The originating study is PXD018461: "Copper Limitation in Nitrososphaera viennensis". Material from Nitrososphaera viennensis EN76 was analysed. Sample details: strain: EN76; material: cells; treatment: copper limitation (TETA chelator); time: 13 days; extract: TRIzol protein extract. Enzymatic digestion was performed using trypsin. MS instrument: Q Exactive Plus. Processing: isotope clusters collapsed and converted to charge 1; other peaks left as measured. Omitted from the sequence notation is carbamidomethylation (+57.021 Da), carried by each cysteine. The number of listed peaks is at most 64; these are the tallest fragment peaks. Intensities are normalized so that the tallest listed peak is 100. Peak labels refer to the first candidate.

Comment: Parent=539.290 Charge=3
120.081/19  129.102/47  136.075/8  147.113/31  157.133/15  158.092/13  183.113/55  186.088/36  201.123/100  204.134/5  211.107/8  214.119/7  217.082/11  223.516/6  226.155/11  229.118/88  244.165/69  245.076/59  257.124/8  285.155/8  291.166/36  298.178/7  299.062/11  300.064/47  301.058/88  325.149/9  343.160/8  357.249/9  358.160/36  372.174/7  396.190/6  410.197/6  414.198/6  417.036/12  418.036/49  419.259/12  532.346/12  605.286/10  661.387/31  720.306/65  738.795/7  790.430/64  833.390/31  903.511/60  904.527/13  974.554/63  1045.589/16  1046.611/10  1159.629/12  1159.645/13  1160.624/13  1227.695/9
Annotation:
- y1+, 147.113
- y2+, 204.134
- y3+, 291.166
- y4+, 419.259
- y5+, 532.346
- y6+, 661.387
- y7+, 790.430
- y8+, 903.511
- y9+, 974.554
- y10+, 1045.589
- y11+, 1159.629
- b2+, 229.118
- b3+, 358.160
- y1-H2O+, 129.102
- b2-H2O+, 211.107
- a2+, 201.123
- internal NA-CO, 158.092
- internal NA, 186.088
- internal VN, 214.119
- internal DE-CO, 217.082
- internal DE, 245.076
- internal NAA, 257.124
- internal VNA, 285.155
- internal EVN-H2O, 325.149
- internal EVN, 343.160
- internal LEE, 372.174
- internal EVNA, 414.198
- y11+ isotope, 1160.624
Likeliest peptide: LDEVNAALEELKSGK, probability 0.99
Molecular formula: C69H118N18O26
Matched intensity: 58%
Backbone bonds with an ion: 13 of 14
Taxon: Nitrososphaera viennensis
Precursor neutral mass: 1614.848 Da
Order not shown by the fragments: L1-D2